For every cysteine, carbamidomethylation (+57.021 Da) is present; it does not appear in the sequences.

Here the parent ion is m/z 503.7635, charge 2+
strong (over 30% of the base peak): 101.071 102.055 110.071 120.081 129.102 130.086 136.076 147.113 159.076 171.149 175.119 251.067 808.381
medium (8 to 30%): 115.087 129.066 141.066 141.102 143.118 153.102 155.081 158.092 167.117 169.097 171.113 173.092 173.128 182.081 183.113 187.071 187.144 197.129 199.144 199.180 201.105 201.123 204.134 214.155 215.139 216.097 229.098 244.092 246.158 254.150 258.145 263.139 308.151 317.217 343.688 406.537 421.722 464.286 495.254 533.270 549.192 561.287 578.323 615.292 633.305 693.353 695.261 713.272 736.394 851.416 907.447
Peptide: VVDDNFGIK (99%)
Bonds covered: 7 of 8
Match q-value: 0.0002
From protein: Glyceraldehyde-3-phosphate dehydrogenase (D9Q98_008926, A0A9D4YTN3)
Annotated peaks: 129.10 y1-H2O; 171.15 a2; 808.38 y7; 147.11 y1; 120.08 imm. F; 130.09 y1-NH3; 317.22 y3; 907.45 y8; 578.32 y5; 693.35 y6; 495.25 precursor-NH3²⁺; 199.14 b2; 464.29 y4

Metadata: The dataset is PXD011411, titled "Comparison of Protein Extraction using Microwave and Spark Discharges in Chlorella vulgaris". Organism of origin: Chlorella vulgaris. Pellets bead-homogenised in TRIS/NaCl/TCEP buffer with CHAPS rinse; acetone precipitation, TCEP reduction, iodoacetamide alkylation, trypsin digestion, C18 stage-tip desalting; nano-LC reversed-phase C18 245 min gradient on Q Exactive, DDA Top10 HCD, label-free. The sample: material: whole cells; treatment: spark discharge; extract: pellet; time: directly processed. The protease here was trypsin. MS instrument: Q Exactive | fragmentation: HCD.